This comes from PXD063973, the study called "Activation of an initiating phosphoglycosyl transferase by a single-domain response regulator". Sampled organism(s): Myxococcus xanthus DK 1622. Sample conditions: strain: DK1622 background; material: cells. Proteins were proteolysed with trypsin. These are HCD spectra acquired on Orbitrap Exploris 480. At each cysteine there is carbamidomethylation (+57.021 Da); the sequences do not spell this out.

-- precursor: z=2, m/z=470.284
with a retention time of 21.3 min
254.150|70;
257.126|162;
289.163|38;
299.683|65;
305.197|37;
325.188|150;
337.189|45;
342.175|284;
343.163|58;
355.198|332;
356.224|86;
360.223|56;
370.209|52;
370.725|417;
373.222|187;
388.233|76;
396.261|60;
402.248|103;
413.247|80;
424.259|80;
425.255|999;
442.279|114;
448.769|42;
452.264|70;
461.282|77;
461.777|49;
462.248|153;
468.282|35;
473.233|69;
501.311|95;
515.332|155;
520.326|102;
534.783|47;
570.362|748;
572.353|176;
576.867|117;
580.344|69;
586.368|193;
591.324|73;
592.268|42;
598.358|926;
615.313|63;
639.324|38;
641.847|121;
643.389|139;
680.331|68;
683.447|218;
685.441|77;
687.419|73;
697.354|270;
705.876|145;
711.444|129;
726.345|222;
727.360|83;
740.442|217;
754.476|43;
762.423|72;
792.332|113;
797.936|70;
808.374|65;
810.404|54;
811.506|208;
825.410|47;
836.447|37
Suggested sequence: GAGALPLNVK
Assignment confidence: 0.99
Chemical formula: C42H74N12O12
Bonds covered: 5 of 9
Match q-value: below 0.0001
Precursor neutral mass: 938.553 Da
Order not fixed by the main ion series: G1-A2, P6-L7, N8-K10
Annotation: {"b4": 257.126, "y3": 360.223, "b5": 370.209, "precursor-H2O²⁺": 461.282, "precursor-NH3²⁺": 461.777, "y5": 570.362, "b7": 580.344, "y6": 683.447, "y7": 754.476, "y8": 811.506}